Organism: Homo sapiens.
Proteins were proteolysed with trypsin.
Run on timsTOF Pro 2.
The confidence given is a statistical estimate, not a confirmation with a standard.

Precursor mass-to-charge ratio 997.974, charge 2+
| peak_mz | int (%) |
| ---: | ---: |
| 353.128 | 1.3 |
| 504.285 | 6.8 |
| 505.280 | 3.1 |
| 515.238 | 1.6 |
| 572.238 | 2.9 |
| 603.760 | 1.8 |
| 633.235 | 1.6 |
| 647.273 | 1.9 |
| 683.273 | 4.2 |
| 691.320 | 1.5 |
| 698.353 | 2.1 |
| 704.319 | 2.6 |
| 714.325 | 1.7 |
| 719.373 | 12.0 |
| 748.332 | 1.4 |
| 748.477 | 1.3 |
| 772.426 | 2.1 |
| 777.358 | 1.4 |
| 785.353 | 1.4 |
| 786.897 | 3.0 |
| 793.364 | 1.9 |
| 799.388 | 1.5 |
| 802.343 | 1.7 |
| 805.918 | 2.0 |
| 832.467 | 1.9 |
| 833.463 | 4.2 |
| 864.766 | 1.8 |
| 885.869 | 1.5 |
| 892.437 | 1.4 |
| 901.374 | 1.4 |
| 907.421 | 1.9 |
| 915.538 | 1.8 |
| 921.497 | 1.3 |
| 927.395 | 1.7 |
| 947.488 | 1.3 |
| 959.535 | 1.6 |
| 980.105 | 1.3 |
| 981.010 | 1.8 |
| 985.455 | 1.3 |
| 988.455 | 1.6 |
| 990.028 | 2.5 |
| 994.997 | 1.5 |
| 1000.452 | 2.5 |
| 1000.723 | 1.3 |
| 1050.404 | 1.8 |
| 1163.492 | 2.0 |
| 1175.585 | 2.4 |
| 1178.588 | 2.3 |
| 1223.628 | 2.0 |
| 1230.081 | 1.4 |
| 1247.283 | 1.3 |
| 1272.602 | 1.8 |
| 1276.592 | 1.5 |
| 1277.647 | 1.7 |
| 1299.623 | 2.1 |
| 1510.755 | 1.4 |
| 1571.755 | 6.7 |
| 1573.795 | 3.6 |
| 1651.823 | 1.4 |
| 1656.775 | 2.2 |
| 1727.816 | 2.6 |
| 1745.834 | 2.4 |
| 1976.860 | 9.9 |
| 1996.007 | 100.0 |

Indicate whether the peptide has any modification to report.
Yes. Modification entry: oxidation on M15.

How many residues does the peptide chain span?
17 residues long.

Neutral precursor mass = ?
Multiplying (m/z − 1.00728) by 2 gives a neutral mass of 1993.933 Da.

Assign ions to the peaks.
- y4, 504.285
- b5, 572.238
- y6, 719.373
- y14^2, 799.388
- b7-18, 802.343
- y7, 832.467
- b9, 1050.404
- b10, 1163.492
- y10, 1175.585
- b11, 1276.592
- y13, 1510.755
- y15-17, 1727.816

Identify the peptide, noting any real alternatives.
* SYFSSFTDDIISQPM(ox)LK (firm, 99%)

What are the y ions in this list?
y4, y6, y7, y10, y13 and y14.

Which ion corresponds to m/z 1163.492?
The peak at m/z 1163.492 is the ion b10, which here means the first 10 residues (SYFSSFTDDI), charge 1+.

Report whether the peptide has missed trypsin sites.
Count: 0.